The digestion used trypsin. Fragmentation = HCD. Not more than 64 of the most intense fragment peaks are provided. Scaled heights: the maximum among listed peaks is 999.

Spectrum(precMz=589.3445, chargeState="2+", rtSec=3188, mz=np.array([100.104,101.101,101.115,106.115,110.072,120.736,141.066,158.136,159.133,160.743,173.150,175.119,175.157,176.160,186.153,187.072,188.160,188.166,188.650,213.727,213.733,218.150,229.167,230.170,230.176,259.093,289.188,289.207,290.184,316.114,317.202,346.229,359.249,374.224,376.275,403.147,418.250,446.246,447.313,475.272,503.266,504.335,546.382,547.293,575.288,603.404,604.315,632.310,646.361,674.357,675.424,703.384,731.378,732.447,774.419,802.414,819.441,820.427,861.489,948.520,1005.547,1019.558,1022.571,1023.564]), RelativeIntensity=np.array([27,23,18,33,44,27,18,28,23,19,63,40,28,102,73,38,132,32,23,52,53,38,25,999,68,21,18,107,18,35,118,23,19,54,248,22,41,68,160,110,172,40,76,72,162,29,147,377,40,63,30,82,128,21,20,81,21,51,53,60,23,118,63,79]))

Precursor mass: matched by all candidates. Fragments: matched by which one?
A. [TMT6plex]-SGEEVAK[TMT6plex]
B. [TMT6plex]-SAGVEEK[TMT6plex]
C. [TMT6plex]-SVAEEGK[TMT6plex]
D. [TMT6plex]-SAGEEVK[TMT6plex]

Which one? A, [TMT6plex]-SGEEVAK[TMT6plex]. A count of matched b and y ions gives 11 for A, 4 for B, 4 for C and 4 for D.

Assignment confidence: 99%
Assigned peaks: 230.170 intact tag | 632.310 b4 | 376.275 y1 | 503.266 b3 | 447.313 y2 | 604.315 a4 | 731.378 b5 | 317.202 b1 | 475.272 a3 | 289.207 a1 | 703.384 a5 | 802.414 b6 | 546.382 y3 | 374.224 b2 | 861.489 y6 | 316.114 int(GEE) | 675.424 y4 | 346.229 a2 | 774.419 a6 | 359.249 y1-17